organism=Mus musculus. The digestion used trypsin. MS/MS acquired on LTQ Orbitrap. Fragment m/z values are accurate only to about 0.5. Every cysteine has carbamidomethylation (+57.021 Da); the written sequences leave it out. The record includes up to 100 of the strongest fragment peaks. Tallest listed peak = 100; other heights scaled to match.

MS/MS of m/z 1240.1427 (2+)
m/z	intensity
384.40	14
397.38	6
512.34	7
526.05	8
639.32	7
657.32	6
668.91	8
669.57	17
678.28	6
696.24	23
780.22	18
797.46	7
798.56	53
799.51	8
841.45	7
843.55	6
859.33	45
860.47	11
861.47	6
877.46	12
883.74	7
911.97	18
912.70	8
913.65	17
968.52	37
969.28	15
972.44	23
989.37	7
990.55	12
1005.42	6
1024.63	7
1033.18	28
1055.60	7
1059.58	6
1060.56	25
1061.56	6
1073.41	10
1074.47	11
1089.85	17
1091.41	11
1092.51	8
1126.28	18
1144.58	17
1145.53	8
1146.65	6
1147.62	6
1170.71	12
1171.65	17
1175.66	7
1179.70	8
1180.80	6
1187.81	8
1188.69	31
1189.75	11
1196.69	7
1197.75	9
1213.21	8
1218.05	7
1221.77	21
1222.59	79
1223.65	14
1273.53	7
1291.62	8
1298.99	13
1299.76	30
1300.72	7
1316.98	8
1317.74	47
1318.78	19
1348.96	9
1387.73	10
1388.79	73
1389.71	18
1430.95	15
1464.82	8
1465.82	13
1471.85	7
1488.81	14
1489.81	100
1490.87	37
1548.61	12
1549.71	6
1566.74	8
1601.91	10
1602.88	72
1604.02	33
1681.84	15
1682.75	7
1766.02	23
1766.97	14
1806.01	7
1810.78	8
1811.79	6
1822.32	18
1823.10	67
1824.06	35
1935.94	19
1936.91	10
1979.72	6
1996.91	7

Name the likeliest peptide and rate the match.
* ETAIELGYLTAEQFDEWVK[+6.0201]PK[+6.0201], 99%

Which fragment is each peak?
| m/z | ion |
|---|---|
| 1489.81 | y12 |
| 1388.79 | y11 |
| 1602.88 | y13 |
| 1823.10 | y15 |
| 798.56 | y6 |
| 1317.74 | y10 |
| 859.33 | b8-H2O |
| 968.52 | y16^2 |
| 1490.87 | y12+i |
| 1824.06 | y15+i |
| 1604.02 | y13+i |
| 1188.69 | y9 |
| 1299.76 | y10-H2O |
| 1033.18 | y17^2 |
| 1060.56 | y8 |
| 1766.02 | y14 |
| 1935.94 | y16 |
| 1318.78 | y10+i |
| 1389.71 | y11+i |
| 911.97 | y15^2 |
| 1171.65 | y9-NH3 |
| 1089.85 | y18^2 |
| 669.57 | y5 |
| 913.65 | y7 |
| 1144.58 | b11-H2O |
| 1681.84 | b15 |
| 1766.97 | y14+i |
| 384.40 | y3 |
| 877.46 | b8 |
| 1170.71 | y9-H2O |
| 990.55 | b9 |
| 860.47 | b8-H2O+i |
| 1189.75 | y9+i |
| 1936.91 | y16+i |
| 1291.62 | b12 |
| 1810.78 | b16 |
| 799.51 | y6+i |
| 1145.53 | b11-H2O+i |
| 1566.74 | b14 |
| 1806.01 | y15-NH3 |
| 639.32 | b6-H2O |
| 1996.91 | b17 |
| 1273.53 | b12-H2O |
| 1682.75 | b15+i |
| 1175.66 | y20^2 |
| 1471.85 | y12-H2O |
| 883.74 | y14^2 |
| 1061.56 | y8+i |
| 657.32 | b6 |
| 397.38 | b4-H2O |
| 1811.79 | b16+i |

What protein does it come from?
Fumarate hydratase, mitochondrial (Fh, P97807), residues 481 to 501 (shared; other genes: 1).